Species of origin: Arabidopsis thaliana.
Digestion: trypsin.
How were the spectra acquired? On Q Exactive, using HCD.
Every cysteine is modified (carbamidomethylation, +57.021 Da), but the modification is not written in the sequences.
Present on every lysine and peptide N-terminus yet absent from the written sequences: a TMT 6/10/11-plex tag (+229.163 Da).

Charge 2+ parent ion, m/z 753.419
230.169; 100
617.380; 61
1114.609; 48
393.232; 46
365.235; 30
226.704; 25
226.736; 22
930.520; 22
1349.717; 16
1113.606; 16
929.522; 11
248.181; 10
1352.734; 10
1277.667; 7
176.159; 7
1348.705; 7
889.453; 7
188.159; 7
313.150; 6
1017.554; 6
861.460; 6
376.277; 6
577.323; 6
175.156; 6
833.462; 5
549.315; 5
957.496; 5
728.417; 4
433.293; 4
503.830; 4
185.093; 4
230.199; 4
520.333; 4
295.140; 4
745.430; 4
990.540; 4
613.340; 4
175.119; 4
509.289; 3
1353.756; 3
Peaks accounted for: 376.277 is y1, 433.293 is y2, 520.333 is y3, 617.380 is y4, 745.430 is y5, 929.522 is y7, 1113.606 is y9, 393.232 is b1, 577.323 is b3, 889.453 is b6, 728.417 is y5-17, 365.235 is a1, 549.315 is a3, 861.460 is a6, 295.140 is internal PSQ-18, 313.150 is internal PSQ, 230.169 is intact tag
Peptide call: YPSPSQPSGK
Conf.: 99%
Could also be: none
Molecular formula: C62[13C]8H110N14[15N]2O20 | Calculated monoisotopic mass: 1504.8291 Da | Cleavages seen: 7 of 9 | Observed mass: 1504.823 Da | Stretches of unproven order: P2-S3, P4-S5